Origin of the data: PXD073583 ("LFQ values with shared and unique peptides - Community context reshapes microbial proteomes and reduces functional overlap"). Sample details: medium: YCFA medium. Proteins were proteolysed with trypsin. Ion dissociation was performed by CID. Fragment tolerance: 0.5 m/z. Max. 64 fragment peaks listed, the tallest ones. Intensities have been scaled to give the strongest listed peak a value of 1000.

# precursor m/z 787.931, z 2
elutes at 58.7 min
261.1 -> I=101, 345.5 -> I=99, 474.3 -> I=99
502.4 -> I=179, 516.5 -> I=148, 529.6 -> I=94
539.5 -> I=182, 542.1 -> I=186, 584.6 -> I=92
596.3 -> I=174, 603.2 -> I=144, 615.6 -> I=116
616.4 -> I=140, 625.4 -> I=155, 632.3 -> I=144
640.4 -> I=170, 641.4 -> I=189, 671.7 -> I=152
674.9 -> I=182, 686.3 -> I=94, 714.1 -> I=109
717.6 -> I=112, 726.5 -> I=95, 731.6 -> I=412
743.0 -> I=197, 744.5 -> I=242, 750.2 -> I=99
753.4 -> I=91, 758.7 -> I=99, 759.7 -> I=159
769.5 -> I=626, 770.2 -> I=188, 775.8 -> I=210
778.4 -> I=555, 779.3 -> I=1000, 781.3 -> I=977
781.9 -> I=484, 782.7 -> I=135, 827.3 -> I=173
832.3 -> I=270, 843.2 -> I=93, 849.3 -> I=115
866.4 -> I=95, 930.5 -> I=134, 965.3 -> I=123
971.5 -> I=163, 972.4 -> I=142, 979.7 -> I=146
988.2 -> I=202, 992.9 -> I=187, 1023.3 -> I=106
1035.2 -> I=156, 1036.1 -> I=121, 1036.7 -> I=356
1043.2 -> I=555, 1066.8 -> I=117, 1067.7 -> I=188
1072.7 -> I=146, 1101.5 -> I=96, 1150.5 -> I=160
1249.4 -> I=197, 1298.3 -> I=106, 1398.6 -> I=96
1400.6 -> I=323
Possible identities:
1. LLVVNGFTQEEAVR, 99%
Molecular formula: C70H115N19O22
Explained intensity: 30%
Taxon: Butyrivibrio fibrisolvens
Observed mass: 1573.847 Da
Termini: one end was not made by the enzyme
Order not shown by the fragments: T8-Q9, E11-V13
Ions assigned:
| m/z | ion |
|---|---|
| 474.3 | y4 |
| 603.2 | y5 |
| 832.3 | y7 |
| 1036.7 | y9 |
| 1150.5 | y10 |
| 1249.4 | y11 |
| 625.4 | y11++ |
| 674.9 | y12++ |
| 539.5 | b5 |
| 596.3 | b6 |
| 1101.5 | b10 |
| 1400.6 | b13 |
| 827.3 | b8-NH3 |
| 731.6 | y13++ or y6 |
| 779.3 | precursor-H2O++ |